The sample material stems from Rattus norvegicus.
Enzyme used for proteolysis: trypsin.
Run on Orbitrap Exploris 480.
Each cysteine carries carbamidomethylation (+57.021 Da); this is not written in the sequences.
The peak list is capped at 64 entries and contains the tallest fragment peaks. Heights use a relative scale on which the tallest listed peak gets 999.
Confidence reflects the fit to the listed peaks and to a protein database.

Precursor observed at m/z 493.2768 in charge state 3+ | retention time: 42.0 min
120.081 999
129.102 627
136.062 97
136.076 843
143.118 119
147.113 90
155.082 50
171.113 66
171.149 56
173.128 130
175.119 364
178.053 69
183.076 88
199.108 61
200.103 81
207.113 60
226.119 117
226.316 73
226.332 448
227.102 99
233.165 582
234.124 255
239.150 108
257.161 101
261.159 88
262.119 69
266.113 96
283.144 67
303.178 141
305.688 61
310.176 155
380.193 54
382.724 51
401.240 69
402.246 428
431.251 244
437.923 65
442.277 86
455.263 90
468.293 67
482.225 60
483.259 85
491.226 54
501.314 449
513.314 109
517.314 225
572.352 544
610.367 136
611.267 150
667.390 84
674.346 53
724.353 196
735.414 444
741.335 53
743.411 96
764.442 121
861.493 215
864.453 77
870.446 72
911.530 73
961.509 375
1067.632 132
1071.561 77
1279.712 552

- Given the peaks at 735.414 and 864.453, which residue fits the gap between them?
  Measured gap 129.039 versus residue mass 129.043: a match to glutamate (E).

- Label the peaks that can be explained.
  175.119 y1+ +R
303.178 y2+ +Q
402.246 y3+ +V
501.314 y4+ +V
572.352 y5+ +A
735.414 y6+ +Y
864.453 y7+ +E
961.509 y8+ +P
261.159 b2+ +FI
517.314 b4+ +KQ
743.411 b6+ +PE
1071.561 y9-H2O+
233.165 a2+
143.118 internal AV-CO
171.113 internal AV
199.108 internal PE-CO
226.119 internal QP
227.102 internal PE
257.161 internal KQ
483.259 internal KQPE
120.081 imm. F
136.076 imm. Y

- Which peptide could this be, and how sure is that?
  FIKQPEYAVVQR
Est. probability: 99%

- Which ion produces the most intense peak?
  m/z 120.081 is imm. F: the immonium ion of phenylalanine.

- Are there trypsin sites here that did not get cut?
  1 missed: after K3.

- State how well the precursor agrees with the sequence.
  Theoretical m/z = 493.2769, thus error = -0.2 ppm.

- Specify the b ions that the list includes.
  b2, b4 and b6.